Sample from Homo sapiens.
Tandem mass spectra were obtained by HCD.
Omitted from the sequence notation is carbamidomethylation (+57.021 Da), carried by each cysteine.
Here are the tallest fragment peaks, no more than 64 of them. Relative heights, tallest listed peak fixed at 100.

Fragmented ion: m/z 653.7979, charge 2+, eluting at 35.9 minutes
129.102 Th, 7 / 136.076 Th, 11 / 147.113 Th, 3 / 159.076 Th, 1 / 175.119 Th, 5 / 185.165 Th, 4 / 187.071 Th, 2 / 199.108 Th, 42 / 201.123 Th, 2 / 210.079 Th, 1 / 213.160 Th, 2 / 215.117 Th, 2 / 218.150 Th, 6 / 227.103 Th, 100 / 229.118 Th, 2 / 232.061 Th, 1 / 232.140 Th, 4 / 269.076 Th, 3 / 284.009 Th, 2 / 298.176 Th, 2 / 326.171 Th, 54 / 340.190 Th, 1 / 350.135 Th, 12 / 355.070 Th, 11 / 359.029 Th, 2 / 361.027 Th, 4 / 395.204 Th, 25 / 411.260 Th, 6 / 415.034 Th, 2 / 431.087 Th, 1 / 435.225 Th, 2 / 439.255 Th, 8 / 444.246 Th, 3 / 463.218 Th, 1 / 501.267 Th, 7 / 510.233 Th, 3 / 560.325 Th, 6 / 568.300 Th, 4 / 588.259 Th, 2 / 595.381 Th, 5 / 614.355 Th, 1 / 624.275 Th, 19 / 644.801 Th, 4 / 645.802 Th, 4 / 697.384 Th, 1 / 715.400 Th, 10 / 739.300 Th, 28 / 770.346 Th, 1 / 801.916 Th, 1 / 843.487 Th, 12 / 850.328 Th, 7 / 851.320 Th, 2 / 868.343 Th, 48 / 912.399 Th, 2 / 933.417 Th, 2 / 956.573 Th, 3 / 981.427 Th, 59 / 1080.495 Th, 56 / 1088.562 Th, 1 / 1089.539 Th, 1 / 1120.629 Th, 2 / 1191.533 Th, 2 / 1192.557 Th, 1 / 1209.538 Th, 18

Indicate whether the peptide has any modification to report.
No.

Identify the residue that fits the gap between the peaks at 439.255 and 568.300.
The residue matching the gap of 129.045 is glutamate (E), residue mass 129.043.

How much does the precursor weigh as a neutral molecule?
1305.581 Da, which is the difference m/z − 1.00728 multiplied by 2.

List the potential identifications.
PEVLEDNDYGR (prob. 99%)

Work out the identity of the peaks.
175.119 is y1; 232.140 is y2; 395.204 is y3; 510.233 is y4; 624.275 is y5; 739.300 is y6; 868.343 is y7; 981.427 is y8; 1080.495 is y9; 1209.538 is y10; 227.103 is b2; 326.171 is b3; 439.255 is b4; 568.300 is b5; 912.399 is b8; 850.328 is y7-H2O; 851.320 is y7-NH3; 1191.533 is y10-H2O; 199.108 is a2; 298.176 is a3; 411.260 is a4; 185.165 is internal-VL-CO; 201.123 is internal-EV-CO; 213.160 is internal-VL; 229.118 is internal-EV; 136.076 is imm(Y)

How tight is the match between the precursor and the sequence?
Against the calculated m/z of 653.7991, the error is -1.9 ppm.